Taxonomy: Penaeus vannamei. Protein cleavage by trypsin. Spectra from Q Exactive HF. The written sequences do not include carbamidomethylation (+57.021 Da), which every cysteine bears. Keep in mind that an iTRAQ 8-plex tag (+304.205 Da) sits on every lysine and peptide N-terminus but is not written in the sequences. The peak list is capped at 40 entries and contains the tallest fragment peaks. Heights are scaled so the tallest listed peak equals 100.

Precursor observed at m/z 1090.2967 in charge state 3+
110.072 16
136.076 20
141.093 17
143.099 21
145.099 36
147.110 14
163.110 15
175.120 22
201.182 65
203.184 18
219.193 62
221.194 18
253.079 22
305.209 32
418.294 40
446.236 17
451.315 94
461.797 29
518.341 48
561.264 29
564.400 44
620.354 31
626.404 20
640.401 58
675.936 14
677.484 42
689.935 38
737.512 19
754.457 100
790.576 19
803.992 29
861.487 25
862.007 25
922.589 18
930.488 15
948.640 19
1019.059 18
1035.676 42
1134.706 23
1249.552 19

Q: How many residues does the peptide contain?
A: Residues: 22.

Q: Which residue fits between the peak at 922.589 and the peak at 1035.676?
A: Observed difference: 113.087. Matching residue: leucine or isoleucine (L/I). Residue mass: 113.084.

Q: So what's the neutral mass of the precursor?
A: Take the m/z, subtract 1.00728, multiply what remains by 3, and you get 3267.868 Da.

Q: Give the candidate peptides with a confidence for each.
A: KGQLPFVEVNGEEVADSAIIIK, near certain

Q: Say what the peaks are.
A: y1 at 451.315; b3^2 at 461.797; b4^2 at 518.341; y2 at 564.400; b6^2 at 640.401; y3 at 677.484; b7^2 at 689.935; b1 at 737.512; b8^2 at 754.457; y4 at 790.576; b9^2 at 803.992; b3 at 922.589; y6 at 948.640; b4 at 1035.676; y8 at 1134.706

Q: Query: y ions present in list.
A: y1, y2, y3, y4, y6 and y8.

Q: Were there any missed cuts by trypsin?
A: Missed cleavages: 1; C-terminal to K1.

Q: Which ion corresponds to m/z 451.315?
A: m/z 451.315 = y1; the last residue (K), charge 1+.

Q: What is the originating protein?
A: Failed axon connections (C7M84_024465, A0A3R7SYW9), residues 67 to 88.